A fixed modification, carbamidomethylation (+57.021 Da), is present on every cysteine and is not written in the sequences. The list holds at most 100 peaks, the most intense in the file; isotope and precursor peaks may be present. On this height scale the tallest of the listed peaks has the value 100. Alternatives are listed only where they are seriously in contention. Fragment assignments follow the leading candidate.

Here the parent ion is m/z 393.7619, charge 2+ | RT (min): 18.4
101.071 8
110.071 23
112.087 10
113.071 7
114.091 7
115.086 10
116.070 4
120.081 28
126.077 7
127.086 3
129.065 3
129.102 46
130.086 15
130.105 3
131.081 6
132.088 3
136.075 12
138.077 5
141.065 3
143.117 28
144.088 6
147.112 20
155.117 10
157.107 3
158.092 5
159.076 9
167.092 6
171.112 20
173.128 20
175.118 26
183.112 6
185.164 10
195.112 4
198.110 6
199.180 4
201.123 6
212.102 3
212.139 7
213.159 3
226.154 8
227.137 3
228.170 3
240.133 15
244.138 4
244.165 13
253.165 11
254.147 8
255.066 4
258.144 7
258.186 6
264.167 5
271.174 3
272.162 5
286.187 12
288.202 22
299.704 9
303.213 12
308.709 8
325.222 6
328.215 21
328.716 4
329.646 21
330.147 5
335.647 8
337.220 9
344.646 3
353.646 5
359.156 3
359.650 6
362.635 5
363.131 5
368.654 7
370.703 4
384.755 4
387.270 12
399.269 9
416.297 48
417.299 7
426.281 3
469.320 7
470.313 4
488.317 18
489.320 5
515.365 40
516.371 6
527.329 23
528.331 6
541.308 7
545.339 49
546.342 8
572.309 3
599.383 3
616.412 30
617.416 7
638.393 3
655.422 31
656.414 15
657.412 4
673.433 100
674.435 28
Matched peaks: 673.433 is y6+, 416.297 is y3+, 129.102 is y1-H2O+, 515.365 is y4+, 655.422 is y6-H2O+, 616.412 is y5+, 143.117 is a2+, 674.435 is y6+ isotope, 328.215 is y6-H2O++, 171.112 is b2+, 147.112 is y1+, 173.128 is int TV-CO, 240.133 is int GTV-H2O, 130.086 is y1-NH3+, 244.165 is a3+, 303.213 is y2+, 286.187 is y2-NH3+, 112.087 is Imm-R-NH3, 185.164 is int VI-CO, 159.076 is int GT, 299.704 is y5-H2O++, 337.220 is y6++, 399.269 is y3-NH3+, 254.147 is b3-H2O+, 308.709 is y5++, 617.416 is y5+ isotope, 417.299 is y3+ isotope, 258.144 is int GTV, 201.123 is int TV, 183.112 is int TV-H2O, 258.186 is y4++, 131.081 is int GT-CO, 516.371 is y4+ isotope, 272.162 is b3+, 384.755 is precursor-H2O++, 328.716 is y6-H2O++ isotope, 213.159 is int VI, 130.105 is y1-H2O+ isotope, 599.383 is y5-NH3+, 141.065 is int GT-H2O
Peptide call: LGTVIRK
Confidence: 99%
PTMs: none
Formula: C35H67N11O9
Precursor error: -3.9 ppm
Intensity explained: 56%
Bond coverage: 6 of 6
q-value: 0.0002
Measured neutral mass: 785.509 Da
Residues the ladder does not order: none

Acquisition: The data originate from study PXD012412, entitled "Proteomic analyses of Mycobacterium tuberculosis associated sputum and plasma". Species listed for the study: Mycobacterium tuberculosis and Homo sapiens. Conditions of this sample: extract: FASP tryptic digest. The digestion used trypsin. Tandem mass spectra were obtained on Q Exactive by means of HCD fragmentation.